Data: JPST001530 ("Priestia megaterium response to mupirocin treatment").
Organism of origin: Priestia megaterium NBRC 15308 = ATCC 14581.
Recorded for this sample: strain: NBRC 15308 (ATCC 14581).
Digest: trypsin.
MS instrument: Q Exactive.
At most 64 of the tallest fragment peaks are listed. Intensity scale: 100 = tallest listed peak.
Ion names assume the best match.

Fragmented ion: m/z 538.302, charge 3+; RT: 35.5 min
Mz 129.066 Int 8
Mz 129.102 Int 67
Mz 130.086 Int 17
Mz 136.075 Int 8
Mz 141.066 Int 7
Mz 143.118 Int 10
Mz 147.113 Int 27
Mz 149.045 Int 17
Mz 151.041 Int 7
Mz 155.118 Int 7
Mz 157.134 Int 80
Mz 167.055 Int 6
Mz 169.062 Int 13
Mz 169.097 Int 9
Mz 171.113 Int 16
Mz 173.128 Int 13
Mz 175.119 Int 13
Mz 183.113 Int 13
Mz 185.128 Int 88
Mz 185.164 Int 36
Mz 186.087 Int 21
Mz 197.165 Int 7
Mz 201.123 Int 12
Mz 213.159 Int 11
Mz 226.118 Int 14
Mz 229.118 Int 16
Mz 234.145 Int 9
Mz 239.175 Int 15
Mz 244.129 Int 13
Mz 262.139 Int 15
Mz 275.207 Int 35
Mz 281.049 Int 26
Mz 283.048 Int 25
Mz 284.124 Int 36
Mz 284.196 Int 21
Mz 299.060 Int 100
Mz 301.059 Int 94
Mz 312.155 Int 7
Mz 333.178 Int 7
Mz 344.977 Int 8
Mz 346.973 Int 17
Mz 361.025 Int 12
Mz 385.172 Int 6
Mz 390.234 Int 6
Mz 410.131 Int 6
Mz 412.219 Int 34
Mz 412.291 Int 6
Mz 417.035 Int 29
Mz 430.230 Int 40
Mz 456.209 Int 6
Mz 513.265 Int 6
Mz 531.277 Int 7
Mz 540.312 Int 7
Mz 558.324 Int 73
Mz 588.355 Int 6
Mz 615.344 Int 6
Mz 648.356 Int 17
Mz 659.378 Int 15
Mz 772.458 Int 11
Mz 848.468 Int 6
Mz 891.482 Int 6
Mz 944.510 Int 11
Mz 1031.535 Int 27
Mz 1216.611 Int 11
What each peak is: 147.113 = y1, 275.207 = y2, 390.234 = y3, 558.324 = y5, 659.378 = y6, 772.458 = y7, 944.510 = y9, 1031.535 = y10, 1216.611 = y12, 185.128 = b2, 284.196 = b3, 129.102 = y1-H2O, 130.086 = y1-NH3, 540.312 = y5-H2O, 157.134 = a2, 284.124 = int. PAD, 385.172 = int. TPAD, 412.219 = int. PADK
Hits:
* IAVIGQSGDLTPADKK, probability 99%
Modifications: none; Intensity explained: 43%; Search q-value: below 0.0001; Species: Priestia megaterium; Observed mass: 1611.884 Da